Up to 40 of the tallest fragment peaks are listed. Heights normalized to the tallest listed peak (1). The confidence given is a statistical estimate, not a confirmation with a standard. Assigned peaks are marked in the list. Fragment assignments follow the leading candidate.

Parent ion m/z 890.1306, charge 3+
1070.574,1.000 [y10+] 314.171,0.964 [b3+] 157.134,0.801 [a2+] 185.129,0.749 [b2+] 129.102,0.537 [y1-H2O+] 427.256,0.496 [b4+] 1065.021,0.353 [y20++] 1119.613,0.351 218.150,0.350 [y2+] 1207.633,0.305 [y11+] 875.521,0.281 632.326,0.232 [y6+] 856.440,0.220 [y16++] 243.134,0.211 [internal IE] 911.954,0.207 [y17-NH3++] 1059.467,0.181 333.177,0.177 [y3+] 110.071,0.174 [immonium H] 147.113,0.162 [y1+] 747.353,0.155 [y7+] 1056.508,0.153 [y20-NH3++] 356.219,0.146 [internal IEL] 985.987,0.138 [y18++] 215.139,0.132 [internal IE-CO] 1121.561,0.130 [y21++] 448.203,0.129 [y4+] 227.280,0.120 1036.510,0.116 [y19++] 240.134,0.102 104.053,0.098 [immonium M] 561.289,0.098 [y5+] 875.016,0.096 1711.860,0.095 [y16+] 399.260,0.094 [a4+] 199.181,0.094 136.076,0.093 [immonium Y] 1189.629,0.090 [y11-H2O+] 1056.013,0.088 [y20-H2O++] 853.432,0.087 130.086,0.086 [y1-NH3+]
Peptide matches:
1. AIELLGTMQGGYNIHPLIDALDDAK [almost certain, 99%]
Elemental formula: C118H190N30O38S
Precursor mass error: +4.6 ppm
Observed mass: 2667.370 Da
Order not fixed by the main ion series: A1-I2, M8-Q9, G10-I14, P16-I18

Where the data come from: Cleavage enzyme: trypsin. The method of fragmentation was HCD.